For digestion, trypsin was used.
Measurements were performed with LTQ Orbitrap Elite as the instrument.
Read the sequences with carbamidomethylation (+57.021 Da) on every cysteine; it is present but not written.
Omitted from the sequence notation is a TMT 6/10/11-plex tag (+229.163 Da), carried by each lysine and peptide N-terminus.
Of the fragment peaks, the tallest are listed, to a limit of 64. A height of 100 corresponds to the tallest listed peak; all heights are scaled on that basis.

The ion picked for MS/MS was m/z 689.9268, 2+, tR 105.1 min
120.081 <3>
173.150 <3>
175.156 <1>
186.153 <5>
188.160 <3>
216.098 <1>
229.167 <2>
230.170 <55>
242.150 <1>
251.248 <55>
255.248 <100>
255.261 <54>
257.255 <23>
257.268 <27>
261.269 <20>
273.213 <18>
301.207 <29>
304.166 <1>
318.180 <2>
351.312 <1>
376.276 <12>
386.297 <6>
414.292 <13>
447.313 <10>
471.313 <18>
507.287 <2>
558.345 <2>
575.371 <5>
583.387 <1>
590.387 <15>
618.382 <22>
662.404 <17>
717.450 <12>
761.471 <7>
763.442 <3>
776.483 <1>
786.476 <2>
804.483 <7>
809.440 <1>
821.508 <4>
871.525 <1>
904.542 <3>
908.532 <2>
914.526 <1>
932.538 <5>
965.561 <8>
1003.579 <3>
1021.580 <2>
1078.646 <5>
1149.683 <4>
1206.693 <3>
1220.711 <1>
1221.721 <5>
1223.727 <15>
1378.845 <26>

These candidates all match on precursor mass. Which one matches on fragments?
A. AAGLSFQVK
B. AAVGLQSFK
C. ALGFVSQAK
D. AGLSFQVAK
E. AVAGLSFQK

Pick C, ALGFVSQAK.

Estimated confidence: confident, 99%
Assigned peaks:
376.28 → y1
447.31 → y2
575.37 → y3
662.40 → y4
761.47 → y5
908.53 → y6
965.56 → y7
1078.65 → y8
301.21 → b1
414.29 → b2
471.31 → b3
618.38 → b4
717.45 → b5
804.48 → b6
932.54 → b7
1003.58 → b8
558.35 → y3-NH3
786.48 → b6-H2O
914.53 → b7-H2O
273.21 → a1
386.30 → a2
590.39 → a4
776.48 → a6
904.54 → a7
1378.85 → p
304.17 → GFV internal
318.18 → LGF internal
120.08 → immonium F
230.17 → tag ion